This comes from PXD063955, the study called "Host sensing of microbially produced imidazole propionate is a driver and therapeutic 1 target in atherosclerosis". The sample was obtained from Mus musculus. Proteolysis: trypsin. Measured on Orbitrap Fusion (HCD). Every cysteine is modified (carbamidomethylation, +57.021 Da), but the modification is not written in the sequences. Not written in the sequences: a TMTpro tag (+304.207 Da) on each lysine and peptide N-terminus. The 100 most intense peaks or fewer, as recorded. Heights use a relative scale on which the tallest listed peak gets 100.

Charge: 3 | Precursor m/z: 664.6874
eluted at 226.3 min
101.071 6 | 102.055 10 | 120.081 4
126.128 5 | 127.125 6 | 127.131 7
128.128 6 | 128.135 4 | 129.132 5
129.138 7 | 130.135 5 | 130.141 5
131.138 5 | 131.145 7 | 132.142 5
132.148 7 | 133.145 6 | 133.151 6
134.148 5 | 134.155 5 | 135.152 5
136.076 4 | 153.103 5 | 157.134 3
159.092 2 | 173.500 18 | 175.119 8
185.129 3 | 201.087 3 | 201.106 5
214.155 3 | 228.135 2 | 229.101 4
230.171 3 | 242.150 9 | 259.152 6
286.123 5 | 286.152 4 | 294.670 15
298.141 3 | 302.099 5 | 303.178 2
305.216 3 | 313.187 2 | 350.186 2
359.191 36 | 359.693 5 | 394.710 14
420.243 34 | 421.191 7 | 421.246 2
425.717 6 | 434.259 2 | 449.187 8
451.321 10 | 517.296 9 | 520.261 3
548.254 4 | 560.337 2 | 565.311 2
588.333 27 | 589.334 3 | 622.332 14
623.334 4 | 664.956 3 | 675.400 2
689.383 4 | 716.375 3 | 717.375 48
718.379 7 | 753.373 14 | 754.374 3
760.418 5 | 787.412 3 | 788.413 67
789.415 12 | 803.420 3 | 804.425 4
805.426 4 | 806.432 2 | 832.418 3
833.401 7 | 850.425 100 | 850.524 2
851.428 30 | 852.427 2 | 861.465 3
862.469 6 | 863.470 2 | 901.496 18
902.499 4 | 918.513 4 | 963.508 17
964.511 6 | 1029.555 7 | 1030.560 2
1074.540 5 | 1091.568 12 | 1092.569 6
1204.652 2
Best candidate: DPAEALQLPMGYVQR (confidence 0.99)
Mods: only the fixed ones; Formula: C82[13C]7H143N21[15N]2O26S; Theoretical neutral mass: 1991.0471 Da; Error: -3.4 ppm; Cleavages seen: 13 of 14; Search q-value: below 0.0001; Organism: Mus musculus; Neutral mass: 1991.040 Da; Residues whose order the peaks leave open: Y12-V13
Interpreted peaks: 101.071 is immonium Q; 102.055 is immonium E; 126.128 is reporter; 127.125 is reporter; 127.131 is reporter; 128.128 is reporter; 128.135 is reporter; 129.132 is reporter; 129.138 is reporter; 130.135 is reporter; 130.141 is reporter; 131.138 is reporter; 131.145 is reporter; 132.142 is reporter; 132.148 is reporter; 133.145 is reporter; 133.151 is reporter; 134.148 is reporter; 134.155 is reporter; 135.152 is reporter; 136.076 is immonium Y; 157.134 is int(AL-28); 175.119 is y1; 185.129 is int(AL); 201.087 is int(AE); 201.106 is int(PM-28); 214.155 is int(LQ-28); 228.135 is int(VQ); 229.101 is int(PM); 242.150 is int(LQ); 286.123 is int(PMG); 286.152 is y2-17; 298.141 is int(PAE); 303.178 is y2; 305.216 is tag ion; 313.187 is int(ALQ); 420.243 is b1; 421.246 is b1 iso1; 425.717 is y7^2+; 449.187 is int(PMGY); 517.296 is b2; 548.254 is int(PMGYV); 560.337 is a3; 565.311 is y4; 588.333 is b3; 589.334 is b3 iso1; 622.332 is y5; 623.334 is y5 iso1; 689.383 is a4; 717.375 is b4; 718.379 is b4 iso1; 753.373 is y6; 754.374 is y6 iso1; 760.418 is a5; 788.413 is b5; 789.415 is b5 iso1; 833.401 is y7-17; 850.425 is y7; 851.428 is y7 iso1; 852.427 is y7 iso2; 901.496 is b6; 902.499 is b6 iso1; 963.508 is y8; 964.511 is y8 iso1; 1029.555 is b7; 1030.560 is b7 iso1; 1074.540 is y9-17; 1091.568 is y9; 1092.569 is y9 iso1; 1204.652 is y10